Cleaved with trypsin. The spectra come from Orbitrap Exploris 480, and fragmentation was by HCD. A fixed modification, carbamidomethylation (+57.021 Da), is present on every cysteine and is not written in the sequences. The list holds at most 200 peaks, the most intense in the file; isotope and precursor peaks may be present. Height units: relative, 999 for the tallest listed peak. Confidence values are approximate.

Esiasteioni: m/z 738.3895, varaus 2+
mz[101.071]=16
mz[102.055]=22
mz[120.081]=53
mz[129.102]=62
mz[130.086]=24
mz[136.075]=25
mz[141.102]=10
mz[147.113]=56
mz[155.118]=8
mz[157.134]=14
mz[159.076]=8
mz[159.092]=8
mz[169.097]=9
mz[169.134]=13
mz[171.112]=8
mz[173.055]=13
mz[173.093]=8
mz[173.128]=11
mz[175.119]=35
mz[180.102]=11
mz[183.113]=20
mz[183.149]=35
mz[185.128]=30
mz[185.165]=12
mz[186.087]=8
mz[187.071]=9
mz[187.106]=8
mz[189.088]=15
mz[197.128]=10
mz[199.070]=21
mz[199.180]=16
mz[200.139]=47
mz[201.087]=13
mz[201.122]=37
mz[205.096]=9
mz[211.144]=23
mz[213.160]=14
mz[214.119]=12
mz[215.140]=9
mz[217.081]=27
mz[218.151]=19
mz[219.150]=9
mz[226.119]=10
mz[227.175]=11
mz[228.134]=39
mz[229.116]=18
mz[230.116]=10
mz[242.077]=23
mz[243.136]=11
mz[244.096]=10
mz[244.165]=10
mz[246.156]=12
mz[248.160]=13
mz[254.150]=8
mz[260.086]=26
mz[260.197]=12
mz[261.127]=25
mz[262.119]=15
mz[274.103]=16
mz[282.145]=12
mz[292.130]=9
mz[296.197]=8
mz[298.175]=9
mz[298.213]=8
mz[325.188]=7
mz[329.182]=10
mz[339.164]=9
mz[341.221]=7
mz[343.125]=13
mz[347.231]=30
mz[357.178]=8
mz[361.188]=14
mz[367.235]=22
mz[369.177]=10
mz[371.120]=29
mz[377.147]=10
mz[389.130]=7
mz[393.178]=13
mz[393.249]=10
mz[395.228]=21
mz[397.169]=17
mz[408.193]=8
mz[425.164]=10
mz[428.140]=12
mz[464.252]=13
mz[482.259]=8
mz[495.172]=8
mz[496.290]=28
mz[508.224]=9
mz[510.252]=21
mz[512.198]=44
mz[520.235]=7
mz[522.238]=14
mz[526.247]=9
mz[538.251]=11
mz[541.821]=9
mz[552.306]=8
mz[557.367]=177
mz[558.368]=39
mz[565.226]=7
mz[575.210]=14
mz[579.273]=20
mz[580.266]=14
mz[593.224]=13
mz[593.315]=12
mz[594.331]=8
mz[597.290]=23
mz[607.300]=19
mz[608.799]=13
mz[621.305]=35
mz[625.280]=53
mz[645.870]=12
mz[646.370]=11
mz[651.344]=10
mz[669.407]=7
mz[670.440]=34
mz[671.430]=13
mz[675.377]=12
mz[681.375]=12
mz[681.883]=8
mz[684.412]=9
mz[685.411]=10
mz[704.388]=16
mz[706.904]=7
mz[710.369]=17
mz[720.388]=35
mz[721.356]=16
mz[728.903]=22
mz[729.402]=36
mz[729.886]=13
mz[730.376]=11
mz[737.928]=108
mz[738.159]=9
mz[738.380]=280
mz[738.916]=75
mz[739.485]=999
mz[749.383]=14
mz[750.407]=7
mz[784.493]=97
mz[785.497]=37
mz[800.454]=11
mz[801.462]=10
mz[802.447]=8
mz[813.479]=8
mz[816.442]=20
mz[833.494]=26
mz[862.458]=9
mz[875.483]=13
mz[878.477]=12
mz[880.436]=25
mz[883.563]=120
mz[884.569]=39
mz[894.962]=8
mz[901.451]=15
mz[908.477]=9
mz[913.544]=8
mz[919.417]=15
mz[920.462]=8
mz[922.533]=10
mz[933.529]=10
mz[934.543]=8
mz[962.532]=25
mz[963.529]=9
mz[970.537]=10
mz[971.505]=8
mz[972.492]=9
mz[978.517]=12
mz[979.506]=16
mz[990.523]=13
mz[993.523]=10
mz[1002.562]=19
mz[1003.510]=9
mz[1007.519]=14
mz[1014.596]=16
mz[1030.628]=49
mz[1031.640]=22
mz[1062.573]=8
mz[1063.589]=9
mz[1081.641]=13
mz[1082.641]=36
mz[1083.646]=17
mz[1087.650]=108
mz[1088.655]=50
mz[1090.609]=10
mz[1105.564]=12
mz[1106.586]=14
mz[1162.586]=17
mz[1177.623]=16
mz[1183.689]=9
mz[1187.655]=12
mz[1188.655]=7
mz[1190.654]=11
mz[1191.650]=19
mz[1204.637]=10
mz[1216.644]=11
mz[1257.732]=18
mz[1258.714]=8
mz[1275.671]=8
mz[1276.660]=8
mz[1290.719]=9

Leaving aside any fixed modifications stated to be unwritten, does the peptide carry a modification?
Nope.

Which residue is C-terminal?
Lysine, written K.

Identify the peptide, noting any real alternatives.
GDSEGFVNIPLSIK (confidence 99%)

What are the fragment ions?
mz,ion
557.37,y5
883.56,y8
1087.65,y10
784.49,y7
129.10,y1-H2O
147.11,y1
120.08,immonium F
1088.66,y10 isotope
1030.63,y9
558.37,y5 isotope
884.57,y8 isotope
785.50,y7 isotope
347.23,y3
371.12,b4-H2O
260.09,b3
130.09,y1-NH3
242.08,b3-H2O
1031.64,y9 isotope
102.06,immonium E
274.10,int(SEG)
919.42,b9
575.21,b6-H2O
361.19,int(FVN)
593.22,b6
729.89,precursor-NH3^2+
173.06,b2
428.14,b5-H2O
260.20,y2
298.18,int(PLS)
389.13,b4
325.19,int(NIP)
565.23,a6

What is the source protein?
DHH family protein (HMPREF2531_05032, A0A139KPK8, Bacteroides intestinalis), residues 256 to 269; the same sequence is also encoded elsewhere (other genes: 11).

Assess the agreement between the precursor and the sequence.
Error in ppm: -1.6 (calculated m/z 738.3907).

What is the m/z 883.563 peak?
The ion at m/z 883.563 is y8, corresponding to the last 8 residues (VNIPLSIK), charge 1+.

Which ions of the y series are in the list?
y1, y2, y3, y5, y7, y8, y9 and y10.